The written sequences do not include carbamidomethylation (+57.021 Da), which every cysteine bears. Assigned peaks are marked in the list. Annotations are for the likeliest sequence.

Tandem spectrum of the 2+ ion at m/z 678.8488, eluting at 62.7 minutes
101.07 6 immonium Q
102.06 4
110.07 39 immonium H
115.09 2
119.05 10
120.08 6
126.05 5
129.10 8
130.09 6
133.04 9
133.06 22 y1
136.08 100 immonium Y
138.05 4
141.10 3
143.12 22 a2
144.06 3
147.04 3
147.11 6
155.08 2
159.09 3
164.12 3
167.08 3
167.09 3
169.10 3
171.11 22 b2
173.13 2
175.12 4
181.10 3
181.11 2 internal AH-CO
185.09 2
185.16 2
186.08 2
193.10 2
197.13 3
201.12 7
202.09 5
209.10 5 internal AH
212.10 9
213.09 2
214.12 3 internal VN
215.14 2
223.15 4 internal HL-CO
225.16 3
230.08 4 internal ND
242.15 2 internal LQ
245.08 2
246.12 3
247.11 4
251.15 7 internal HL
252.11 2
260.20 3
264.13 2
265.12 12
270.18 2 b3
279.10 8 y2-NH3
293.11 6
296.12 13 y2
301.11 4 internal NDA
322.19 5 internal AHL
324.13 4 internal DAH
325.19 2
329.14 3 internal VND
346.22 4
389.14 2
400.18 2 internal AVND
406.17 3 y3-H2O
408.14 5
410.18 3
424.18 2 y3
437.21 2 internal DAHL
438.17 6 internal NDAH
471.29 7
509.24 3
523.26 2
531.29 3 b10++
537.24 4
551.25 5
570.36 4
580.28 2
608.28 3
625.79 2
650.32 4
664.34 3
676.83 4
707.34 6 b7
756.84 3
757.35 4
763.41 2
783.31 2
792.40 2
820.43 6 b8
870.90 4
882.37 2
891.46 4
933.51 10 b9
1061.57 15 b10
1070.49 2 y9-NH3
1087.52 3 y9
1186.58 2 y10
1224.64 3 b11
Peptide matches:
1) VAVNDAHLLQYN (0.99)
Mods: none
Formula: C60H93N17O19
Intensity explained: 58%
Bond coverage: 7 of 11
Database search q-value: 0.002
Precursor neutral mass: 1355.683 Da
Order not fixed by the main ion series: V1-A2, N4-H7

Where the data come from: Enzyme: trypsin. The instrument in this experiment was Q Exactive; ions were fragmented by HCD.